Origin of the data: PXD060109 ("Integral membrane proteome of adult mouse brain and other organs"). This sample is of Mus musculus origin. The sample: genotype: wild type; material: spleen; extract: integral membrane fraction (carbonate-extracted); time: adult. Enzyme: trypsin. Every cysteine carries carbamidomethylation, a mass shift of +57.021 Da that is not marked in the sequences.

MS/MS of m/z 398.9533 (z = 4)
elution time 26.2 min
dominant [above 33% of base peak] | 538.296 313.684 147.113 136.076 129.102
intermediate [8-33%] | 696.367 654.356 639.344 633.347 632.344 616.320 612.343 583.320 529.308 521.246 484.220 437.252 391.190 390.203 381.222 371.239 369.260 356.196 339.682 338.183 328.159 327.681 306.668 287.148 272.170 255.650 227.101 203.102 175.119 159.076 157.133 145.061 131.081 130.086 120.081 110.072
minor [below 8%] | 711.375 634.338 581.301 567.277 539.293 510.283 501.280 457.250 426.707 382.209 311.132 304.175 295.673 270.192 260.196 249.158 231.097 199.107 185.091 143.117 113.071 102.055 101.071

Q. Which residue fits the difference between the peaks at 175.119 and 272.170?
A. Observed 97.051, residue mass 97.053, matched to proline (P).

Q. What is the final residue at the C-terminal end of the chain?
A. Residue: arginine (R).

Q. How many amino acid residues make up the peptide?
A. Residues: 13.

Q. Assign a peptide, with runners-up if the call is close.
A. {"FRPHQDADPEKPR": 0.99}

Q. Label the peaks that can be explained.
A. y5++ = 313.684, y1 = 175.119, b8++ = 484.220, y2 = 272.170, F immonium = 120.081, H immonium = 110.072, b6++ = 391.190, y4 = 529.308, b2-NH3 = 287.148, Q immonium = 101.071, E immonium = 102.055, b7++ = 426.707, b2 = 304.175